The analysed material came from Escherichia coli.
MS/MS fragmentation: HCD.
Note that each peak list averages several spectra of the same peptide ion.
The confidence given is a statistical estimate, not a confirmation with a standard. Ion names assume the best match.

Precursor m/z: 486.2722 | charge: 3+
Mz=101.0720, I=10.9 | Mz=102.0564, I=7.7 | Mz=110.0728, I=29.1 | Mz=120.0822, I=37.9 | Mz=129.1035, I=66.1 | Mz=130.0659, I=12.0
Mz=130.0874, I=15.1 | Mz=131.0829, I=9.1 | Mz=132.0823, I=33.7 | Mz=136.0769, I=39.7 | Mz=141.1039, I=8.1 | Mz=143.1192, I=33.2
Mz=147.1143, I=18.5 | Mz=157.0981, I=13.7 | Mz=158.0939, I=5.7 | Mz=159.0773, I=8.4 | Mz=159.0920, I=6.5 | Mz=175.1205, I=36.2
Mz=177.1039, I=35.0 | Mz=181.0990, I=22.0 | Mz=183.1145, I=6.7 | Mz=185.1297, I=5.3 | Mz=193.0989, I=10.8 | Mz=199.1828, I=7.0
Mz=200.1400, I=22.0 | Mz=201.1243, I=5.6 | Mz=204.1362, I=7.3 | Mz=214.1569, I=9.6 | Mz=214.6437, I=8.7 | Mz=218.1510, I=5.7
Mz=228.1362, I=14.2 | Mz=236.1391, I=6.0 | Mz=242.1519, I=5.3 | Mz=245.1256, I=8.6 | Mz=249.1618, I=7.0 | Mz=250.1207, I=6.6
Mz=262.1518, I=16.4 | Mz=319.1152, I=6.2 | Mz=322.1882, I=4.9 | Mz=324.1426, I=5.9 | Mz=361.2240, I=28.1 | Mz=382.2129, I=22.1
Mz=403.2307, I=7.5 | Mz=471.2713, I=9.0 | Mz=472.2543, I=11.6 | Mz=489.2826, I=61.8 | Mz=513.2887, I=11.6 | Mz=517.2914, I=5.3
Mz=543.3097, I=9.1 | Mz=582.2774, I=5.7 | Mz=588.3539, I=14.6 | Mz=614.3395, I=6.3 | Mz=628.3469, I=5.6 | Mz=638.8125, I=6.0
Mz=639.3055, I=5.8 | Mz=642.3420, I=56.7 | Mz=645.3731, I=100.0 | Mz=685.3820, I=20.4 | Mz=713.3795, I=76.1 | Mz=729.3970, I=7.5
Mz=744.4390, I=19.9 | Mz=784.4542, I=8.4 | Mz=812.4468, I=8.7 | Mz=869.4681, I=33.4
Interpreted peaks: 101.0720 [imm Q] | 102.0564 [imm E] | 129.1035 [int VG-CO] | 157.0981 [int VG] | 158.0939 [y1-NH3] | 159.0920 [imm W] | 175.1205 [y1] | 200.1400 [int VQ-CO] | 228.1362 [int VQ] | 236.1391 [y4-H2O++] | 245.1256 [y2-NH3] | 262.1518 [y2] | 361.2240 [y3] | 471.2713 [y4-H2O] | 472.2543 [y4-NH3] | 489.2826 [y4] | 588.3539 [y5] | 614.3395 [a4] | 628.3469 [y6-NH3] | 642.3420 [b4] | 645.3731 [y6] | 685.3820 [a5] | 713.3795 [b5] | 744.4390 [y7] | 784.4542 [a6] | 812.4468 [b6] | 869.4681 [b7]
Best match: [Carbamidomethyl]-RLWEAVGVQVSR
How sure: strong, 95%
Lower-ranked matches: -
Chemical formula: C64H105N21O18
Calculated monoisotopic mass: 1455.7946 Da
Intensity explained: 58%
Bond coverage: 8 of 11
Organism: Escherichia coli